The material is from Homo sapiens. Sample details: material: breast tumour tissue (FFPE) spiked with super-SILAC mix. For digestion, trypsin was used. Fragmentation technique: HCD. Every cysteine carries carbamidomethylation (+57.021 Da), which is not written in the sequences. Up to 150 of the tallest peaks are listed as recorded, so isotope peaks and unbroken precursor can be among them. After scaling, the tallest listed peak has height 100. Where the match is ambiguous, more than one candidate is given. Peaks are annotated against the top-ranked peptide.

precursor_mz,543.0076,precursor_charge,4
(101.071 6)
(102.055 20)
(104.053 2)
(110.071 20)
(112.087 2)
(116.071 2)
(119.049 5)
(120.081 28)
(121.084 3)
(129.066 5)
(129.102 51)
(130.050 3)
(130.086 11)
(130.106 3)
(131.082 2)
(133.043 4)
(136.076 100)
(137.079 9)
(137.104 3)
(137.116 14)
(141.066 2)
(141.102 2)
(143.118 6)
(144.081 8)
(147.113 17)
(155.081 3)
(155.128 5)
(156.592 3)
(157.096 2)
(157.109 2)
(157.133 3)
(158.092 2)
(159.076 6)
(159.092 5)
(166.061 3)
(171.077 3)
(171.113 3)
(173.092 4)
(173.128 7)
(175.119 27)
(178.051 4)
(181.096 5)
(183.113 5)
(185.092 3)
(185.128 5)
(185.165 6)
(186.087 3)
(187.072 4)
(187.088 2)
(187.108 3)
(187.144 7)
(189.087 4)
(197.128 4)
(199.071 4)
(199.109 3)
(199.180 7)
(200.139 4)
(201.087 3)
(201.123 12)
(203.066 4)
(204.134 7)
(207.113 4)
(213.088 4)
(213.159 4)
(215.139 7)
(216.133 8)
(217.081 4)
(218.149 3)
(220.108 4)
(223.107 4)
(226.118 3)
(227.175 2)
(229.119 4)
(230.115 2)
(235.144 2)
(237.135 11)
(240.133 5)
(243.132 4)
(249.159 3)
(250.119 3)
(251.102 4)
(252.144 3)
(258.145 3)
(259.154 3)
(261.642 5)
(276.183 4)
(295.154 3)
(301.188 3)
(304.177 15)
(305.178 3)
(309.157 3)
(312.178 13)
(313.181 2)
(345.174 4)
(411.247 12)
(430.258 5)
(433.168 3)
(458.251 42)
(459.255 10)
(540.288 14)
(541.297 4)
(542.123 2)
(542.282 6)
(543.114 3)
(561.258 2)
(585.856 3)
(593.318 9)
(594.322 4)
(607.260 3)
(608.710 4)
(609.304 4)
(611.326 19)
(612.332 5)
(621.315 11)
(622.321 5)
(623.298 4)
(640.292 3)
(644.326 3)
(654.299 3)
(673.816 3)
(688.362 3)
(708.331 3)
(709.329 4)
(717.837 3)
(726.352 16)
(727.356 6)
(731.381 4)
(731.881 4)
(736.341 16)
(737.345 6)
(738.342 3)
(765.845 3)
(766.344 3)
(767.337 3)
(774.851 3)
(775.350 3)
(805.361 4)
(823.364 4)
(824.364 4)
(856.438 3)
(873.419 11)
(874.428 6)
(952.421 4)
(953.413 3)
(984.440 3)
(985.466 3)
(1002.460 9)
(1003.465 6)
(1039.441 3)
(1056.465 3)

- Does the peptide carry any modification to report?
  Yes: deamidation on N13.

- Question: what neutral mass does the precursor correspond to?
  With 1.00728 as the proton mass, (m/z − 1.00728) × 4 = 2168.001 Da.

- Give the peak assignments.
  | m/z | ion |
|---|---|
| 175.12 | y1 |
| 312.18 | y2 |
| 156.59 | y2(2+) |
| 411.25 | y3 |
| 540.29 | y4 |
| 611.33 | y5 |
| 726.35 | y6 |
| 873.42 | y7 |
| 1002.46 | y8 |
| 609.30 | y10(2+) |
| 673.82 | y11(2+) |
| 774.85 | y13(2+) |
| 304.18 | b2 |
| 458.25 | b4 |
| 621.32 | b5 |
| 736.34 | b6 |
| 823.36 | b7 |
| 952.42 | b8 |
| 1039.44 | b9 |
| 157.11 | y1-H2O |
| 158.09 | y1-NH3 |
| 295.15 | y2-NH3 |
| 261.64 | y4-H2O(2+) |
| 593.32 | y5-H2O |
| 709.33 | y6-NH3 |
| 765.85 | y13-H2O(2+) |
| 144.08 | b2-NH3(2+) |
| 805.36 | b7-H2O |
| 276.18 | a2 |
| 430.26 | a4 |
| 155.08 | int. PG |
| 159.08 | int. N[+0.9840]A-CO |
| 173.09 | int. AE-CO |
| 187.07 | int. N[+0.9840]A |
| 189.09 | int. SE-CO |
| 199.07 | int. SE-H2O |
| 201.09 | int. AE |
| 201.12 | int. EV-CO |
| 203.07 | int. DS |
| 216.13 | int. SK |
| 217.08 | int. SE |
| 229.12 | int. EV |
| 237.14 | int. VH |
| 240.13 | int. KE-H2O |
| 258.15 | int. KE |
| 345.17 | int. ESK |
| 433.17 | int. PGYD |
| 102.06 | imm(E) |
| 110.07 | imm(H) |
| 112.09 | imm(R-NH3) |
| 120.08 | imm(F) |
| 136.08 | imm(Y) |
| 121.08 | imm(F) isotope |
| 137.08 | imm(Y) isotope |
| 305.18 | b2 isotope |
| 313.18 | y2 isotope |
| 459.26 | b4 isotope |
| 594.32 | y5-H2O isotope |
| 612.33 | y5 isotope |
| 622.32 | b5 isotope |
| 727.36 | y6 isotope |
| 737.35 | b6 isotope |
| 738.34 | b6 2nd isotope |
| 766.34 | y13-H2O(2+) isotope |
| 775.35 | y13(2+) isotope |
| 824.36 | b7 isotope |
| 874.43 | y7 isotope |
| 1003.47 | y8 isotope |

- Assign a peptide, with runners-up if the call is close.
  1. RFPGYDSESKEFN[+0.9840]AEVHR: confident, 99%